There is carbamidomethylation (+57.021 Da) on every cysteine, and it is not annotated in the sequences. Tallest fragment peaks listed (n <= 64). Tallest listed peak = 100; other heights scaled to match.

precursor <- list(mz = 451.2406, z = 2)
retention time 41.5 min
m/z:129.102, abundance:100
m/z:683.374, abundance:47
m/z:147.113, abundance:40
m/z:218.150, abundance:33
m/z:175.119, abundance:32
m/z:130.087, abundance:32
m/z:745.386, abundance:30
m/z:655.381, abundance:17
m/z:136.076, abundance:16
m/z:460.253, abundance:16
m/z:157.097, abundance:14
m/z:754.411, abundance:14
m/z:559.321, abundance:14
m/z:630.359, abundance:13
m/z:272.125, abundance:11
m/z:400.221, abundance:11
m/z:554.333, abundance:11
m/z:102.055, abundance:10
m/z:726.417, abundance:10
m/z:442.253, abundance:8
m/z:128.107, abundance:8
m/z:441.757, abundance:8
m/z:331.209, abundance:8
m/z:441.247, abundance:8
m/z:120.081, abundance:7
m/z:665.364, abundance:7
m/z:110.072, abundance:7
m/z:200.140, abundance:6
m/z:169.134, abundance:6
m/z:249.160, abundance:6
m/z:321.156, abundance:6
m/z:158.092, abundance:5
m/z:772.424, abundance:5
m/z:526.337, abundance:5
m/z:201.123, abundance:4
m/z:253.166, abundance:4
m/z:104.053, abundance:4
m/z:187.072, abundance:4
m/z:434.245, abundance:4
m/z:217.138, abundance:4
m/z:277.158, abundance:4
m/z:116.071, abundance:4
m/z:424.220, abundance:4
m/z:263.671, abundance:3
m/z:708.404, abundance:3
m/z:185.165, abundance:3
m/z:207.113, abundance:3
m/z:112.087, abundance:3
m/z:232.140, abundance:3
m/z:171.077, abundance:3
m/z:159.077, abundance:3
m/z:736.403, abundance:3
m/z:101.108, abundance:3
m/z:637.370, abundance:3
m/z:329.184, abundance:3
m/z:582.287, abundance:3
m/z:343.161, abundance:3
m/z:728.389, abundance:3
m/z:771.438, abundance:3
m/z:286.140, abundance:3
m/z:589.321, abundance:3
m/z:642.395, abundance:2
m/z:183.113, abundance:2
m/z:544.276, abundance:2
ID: GVDAVEVGR - 0.99
Molecular formula: C37H64N12O14
Theoretical neutral mass: 900.4665 Da
Precursor error: +0.2 ppm
Explained intensity: 40%
Bonds covered: 7 of 8
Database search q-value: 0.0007
Protein match: RNA 3'-terminal phosphate cyclase (A0A8R2ARZ7)
Location: 264-272
Taxon: Bombyx mori
Order not fixed by the main ion series: G1-V2
Annotated peaks:
m/z 102.055: Imm-E
m/z 112.087: Imm-R-NH3
m/z 129.102: a2
m/z 157.097: b2
m/z 158.092: y1-NH3
m/z 175.119: y1
m/z 232.140: y2
m/z 272.125: b3
m/z 286.140: internal VDA
m/z 331.209: y3
m/z 343.161: b4
m/z 424.220: b5-H2O
m/z 460.253: y4
m/z 559.321: y5
m/z 630.359: y6
m/z 745.386: y7

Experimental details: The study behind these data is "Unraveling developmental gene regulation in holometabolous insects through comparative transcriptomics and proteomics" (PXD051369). This sample is of Bombyx mori origin. Proteins were subjected to digestion with trypsin. Fragmentation was carried out by HCD, with Orbitrap Exploris 480 as the instrument.